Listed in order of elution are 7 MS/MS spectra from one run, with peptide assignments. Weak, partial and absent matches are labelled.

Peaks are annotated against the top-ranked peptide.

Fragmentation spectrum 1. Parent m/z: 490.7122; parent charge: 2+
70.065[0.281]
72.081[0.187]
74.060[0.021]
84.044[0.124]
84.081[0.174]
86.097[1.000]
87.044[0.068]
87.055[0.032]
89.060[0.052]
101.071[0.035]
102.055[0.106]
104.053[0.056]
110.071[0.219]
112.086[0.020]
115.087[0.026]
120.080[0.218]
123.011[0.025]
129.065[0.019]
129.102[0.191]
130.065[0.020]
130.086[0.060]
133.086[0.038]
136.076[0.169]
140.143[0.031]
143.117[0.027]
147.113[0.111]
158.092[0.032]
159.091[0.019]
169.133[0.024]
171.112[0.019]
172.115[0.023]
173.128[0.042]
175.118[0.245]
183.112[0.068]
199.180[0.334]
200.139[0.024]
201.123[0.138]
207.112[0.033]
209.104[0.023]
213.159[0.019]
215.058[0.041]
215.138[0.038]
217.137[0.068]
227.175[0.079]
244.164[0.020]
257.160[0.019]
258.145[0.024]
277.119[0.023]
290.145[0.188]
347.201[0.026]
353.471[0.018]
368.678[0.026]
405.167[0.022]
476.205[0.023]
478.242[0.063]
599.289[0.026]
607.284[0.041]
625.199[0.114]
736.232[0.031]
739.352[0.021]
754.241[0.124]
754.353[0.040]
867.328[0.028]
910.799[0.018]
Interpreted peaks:
175.118,y1 +R
290.145,y2 +D
405.167,y3 +D
476.205,y4 +A
625.199,y5 +C[+45.9877]
754.241,y6 +E
867.328,y7 +L
227.175,b2 +LL
158.092,y1-NH3
736.232,y6-H2O
199.180,a2
84.044,imm E-H2O
86.097,imm L/I
102.055,imm E
112.086,imm R-NH3
Likeliest peptide: LLEC[+45.9877]ADDR
Confidence in the match: probable, 90%
Not ruled out: nothing close

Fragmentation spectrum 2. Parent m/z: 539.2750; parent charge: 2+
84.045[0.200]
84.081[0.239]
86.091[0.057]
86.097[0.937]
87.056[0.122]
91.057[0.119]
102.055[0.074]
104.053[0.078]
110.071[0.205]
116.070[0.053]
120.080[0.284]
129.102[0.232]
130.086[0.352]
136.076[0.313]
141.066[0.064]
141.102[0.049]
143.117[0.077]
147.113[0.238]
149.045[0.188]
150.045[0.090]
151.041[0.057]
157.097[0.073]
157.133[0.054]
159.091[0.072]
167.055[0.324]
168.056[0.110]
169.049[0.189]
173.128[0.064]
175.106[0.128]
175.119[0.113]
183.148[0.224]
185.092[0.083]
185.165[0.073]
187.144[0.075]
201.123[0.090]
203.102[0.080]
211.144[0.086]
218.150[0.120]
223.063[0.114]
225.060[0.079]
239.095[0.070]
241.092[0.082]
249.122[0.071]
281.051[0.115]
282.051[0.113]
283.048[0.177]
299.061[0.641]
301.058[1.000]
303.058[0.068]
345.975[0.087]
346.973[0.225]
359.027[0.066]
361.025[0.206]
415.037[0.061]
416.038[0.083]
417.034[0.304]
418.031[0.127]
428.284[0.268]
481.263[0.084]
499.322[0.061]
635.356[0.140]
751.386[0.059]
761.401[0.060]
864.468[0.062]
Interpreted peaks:
147.113,y1 +K
218.150,y2 +A
428.284,y4 +PL
499.322,y5 +A
761.401,y7 +C[+45.9877]L
203.102,b2 +TT
129.102,y1-H2O
130.086,y1-NH3
201.123,y2-NH3
185.092,b2-H2O
175.106,a2
84.081,imm K-NH3
86.097,imm L/I
87.056,imm N
Likeliest peptide: TTNC[+45.9877]LAPLAK
Confidence in the match: probable, 90%
Not ruled out: nothing close

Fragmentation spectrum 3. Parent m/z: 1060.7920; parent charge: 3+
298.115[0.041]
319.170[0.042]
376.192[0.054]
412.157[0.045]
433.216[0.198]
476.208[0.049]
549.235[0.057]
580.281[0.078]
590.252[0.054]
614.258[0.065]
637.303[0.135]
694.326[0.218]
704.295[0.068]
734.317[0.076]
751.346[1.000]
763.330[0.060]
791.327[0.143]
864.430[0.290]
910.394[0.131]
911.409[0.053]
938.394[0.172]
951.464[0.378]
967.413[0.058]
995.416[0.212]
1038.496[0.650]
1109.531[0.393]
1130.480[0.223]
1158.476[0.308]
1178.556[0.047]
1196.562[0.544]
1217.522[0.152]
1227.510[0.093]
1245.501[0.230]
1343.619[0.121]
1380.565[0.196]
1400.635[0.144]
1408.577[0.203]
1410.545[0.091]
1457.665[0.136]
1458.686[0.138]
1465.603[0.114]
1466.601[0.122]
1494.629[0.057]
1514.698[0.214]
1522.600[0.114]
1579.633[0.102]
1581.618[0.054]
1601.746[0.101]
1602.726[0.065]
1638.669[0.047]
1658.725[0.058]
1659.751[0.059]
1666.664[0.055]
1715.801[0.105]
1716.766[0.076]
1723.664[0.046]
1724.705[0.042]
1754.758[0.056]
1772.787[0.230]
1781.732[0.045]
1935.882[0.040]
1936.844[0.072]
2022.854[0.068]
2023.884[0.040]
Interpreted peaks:
319.170,y3 +GSR
376.192,y4 +G
433.216,y5 +G
580.281,y6 +F
637.303,y7 +G
694.326,y8 +G
751.346,y9 +G
864.430,y10 +L
951.464,y11 +S
1038.496,y12 +S
1109.531,y13 +A
1196.562,y14 +S
1343.619,y15 +F
1400.635,y16 +G
1457.665,y17 +G
1514.698,y18 +G
1601.746,y19 +S
1658.725,y20 +G
1772.787,y22 +GG
1935.882,y23 +Y
2022.854,y24 +S
476.208,b4
590.252,b6 +GG
704.295,b8 +GG
791.327,b9 +S
938.394,b10 +F
995.416,b11 +G
1158.476,b12 +Y
1245.501,b13 +S
1408.577,b14 +Y
1465.603,b15 +G
1522.600,b16 +G
1579.633,b17 +G
1666.664,b18 +S
1723.664,b19 +G
734.317,y9-NH3
1178.556,y14-H2O
1754.758,y22-H2O
1227.510,b13-H2O
614.258,b13-H2O^2
1494.629,b35-H2O^2
763.330,a9
910.394,a10
1130.480,a12
1217.522,a13
1638.669,a18
1466.601,b15 iso1
Likeliest peptide: VC[+45.9877]GR[+14.0157]GGGGSFGYSYGGGSGGGFSASSLGGGFGGGSR
Confidence in the match: unlikely, 35%
Not ruled out: nothing close

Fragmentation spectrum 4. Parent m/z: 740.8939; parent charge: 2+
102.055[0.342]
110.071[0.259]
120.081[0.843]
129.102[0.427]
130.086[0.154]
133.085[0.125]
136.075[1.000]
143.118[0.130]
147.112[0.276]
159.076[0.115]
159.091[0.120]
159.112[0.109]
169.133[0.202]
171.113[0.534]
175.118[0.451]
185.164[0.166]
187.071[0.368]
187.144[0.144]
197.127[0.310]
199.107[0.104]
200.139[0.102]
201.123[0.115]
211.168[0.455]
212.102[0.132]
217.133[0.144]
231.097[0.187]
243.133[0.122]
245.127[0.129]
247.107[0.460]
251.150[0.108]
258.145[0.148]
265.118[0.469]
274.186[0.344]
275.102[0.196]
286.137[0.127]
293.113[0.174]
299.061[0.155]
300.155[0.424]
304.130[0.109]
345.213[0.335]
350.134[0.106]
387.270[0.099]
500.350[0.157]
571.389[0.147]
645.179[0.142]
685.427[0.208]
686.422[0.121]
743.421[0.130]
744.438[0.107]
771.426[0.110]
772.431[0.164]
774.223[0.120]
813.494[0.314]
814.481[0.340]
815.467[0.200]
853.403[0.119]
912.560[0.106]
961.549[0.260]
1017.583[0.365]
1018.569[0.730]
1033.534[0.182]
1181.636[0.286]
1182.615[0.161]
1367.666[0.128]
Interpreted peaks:
175.118,y1 +R
274.186,y2 +V
387.270,y3 +I
500.350,y4 +L
571.389,y5 +A
685.427,y6 +N
814.481,y7 +Q[Deamidated]
961.549,y8 +F
1018.569,y9 +G
1181.636,y10 +Y
171.113,b2 +LG
300.155,b3 +E
143.118,a2
350.134,internal-GEY
102.055,imm E
120.081,imm F
136.075,imm Y
Likeliest peptide: LGEYGFQ[Deamidated]NALIVR
Confidence in the match: probable, 90%
Not ruled out: LGEYGFQN[Deamidated]ALLVR [unlikely, 5%]
Formula: C68H105N17O20
Error: +0.7 ppm
Explained intensity: 42%

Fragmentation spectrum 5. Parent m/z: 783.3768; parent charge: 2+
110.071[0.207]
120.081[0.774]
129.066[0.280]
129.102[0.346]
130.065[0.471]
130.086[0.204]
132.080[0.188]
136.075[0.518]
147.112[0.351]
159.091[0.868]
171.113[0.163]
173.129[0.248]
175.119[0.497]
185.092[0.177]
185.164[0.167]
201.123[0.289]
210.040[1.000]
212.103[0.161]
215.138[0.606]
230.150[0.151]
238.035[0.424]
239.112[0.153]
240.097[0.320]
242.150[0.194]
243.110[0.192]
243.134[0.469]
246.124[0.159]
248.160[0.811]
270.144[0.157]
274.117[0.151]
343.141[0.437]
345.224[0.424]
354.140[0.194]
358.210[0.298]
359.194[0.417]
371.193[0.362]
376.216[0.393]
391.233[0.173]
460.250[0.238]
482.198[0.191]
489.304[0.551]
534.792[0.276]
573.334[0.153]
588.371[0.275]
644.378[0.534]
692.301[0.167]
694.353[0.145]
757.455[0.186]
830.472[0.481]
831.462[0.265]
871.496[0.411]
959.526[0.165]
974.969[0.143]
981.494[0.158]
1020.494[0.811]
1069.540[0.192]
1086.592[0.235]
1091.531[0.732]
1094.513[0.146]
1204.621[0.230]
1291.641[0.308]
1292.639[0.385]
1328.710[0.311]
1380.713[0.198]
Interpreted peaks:
175.119,y1 +R
345.224,y3 +AV
460.250,y4 +D
573.334,y5 +L
757.455,y7 +IA
871.496,y8 +N
1020.494,y9 +C[+45.9877]
1091.531,y10 +A
1204.621,y11 +L
1291.641,y12 +S
274.117,b2 +WS
343.141,b3-H2O
246.124,a2
359.194,internal-SSLA
371.193,internal-ALDA
159.091,imm W
1292.639,y12 iso1
Likeliest peptide: WSSLAC[+45.9877]NIALDAVR isolated at M+1
Confidence in the match: probable, 90%
Not ruled out: nothing close

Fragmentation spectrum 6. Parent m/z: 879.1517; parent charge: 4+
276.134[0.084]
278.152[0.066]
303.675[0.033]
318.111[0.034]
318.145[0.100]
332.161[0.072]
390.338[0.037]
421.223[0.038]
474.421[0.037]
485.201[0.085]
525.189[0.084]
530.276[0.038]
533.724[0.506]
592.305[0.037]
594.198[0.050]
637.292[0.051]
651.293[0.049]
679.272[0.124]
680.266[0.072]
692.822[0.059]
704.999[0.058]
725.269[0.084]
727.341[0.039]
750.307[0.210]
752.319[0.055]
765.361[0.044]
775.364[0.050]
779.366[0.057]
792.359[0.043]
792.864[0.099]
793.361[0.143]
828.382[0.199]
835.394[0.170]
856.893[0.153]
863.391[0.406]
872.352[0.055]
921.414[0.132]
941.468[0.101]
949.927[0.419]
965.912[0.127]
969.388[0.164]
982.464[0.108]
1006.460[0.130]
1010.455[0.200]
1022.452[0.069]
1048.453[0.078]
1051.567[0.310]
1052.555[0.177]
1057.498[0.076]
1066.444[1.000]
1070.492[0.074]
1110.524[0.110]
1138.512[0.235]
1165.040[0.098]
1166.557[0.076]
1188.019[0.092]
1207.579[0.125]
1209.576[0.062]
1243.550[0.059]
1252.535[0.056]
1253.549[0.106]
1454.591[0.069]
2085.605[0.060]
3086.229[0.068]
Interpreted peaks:
278.152,y2 +MK
592.305,y5 +NSI
941.468,y8 +TTF
1207.579,y10 +HE
965.912,y17^2
1022.452,y18^2 +L
1188.019,y21^2 +PSF
792.359,y21^3
679.272,b5
750.307,b6 +A
863.391,b7 +L
1010.455,b8 +F
1138.512,b9 +Q
1243.550,y22-NH3^2
835.394,a7
982.464,a8
1110.524,a9
318.111,internal-GME
332.161,internal-PSF
Likeliest peptide: FRC[+45.9877]PEALFQPSFLGMESC[+45.9877]GIHETTFNSIMK isolated at M+1
Confidence in the match: probable, 90%
Not ruled out: nothing close

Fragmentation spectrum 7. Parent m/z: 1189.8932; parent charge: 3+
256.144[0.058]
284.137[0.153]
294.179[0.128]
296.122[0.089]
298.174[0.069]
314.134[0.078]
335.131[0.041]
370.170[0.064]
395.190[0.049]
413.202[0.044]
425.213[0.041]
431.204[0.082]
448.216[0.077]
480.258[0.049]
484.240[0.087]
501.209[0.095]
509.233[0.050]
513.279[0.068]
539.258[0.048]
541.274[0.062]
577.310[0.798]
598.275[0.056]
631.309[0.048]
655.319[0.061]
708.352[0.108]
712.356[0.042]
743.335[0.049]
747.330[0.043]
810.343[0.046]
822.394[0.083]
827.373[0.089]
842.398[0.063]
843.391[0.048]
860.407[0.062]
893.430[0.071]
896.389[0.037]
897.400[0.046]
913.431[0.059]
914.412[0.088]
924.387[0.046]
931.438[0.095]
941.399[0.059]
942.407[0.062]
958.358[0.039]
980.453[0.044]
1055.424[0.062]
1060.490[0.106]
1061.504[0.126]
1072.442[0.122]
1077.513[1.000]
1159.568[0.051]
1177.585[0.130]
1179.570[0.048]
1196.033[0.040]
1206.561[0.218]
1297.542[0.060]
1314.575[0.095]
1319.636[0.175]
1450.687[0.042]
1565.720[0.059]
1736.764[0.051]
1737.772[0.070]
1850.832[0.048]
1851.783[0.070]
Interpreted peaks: no ion series assigned
Likeliest peptide: no peptide assigned

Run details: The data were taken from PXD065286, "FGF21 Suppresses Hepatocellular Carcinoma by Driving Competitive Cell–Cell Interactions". organism=Canis lupus familiaris. The study asks how oncogenic hepatocytes trigger cell competition through FGF21, and whether S-nitrosylation of ASK1 drives this. This proteomics run maps S-nitrosylated cysteines on FLAG-tagged canine ASK1 from MDCK cells after tetracycline-induced Scrib knockdown. enzyme=trypsin. MS/MS acquired on Q Exactive.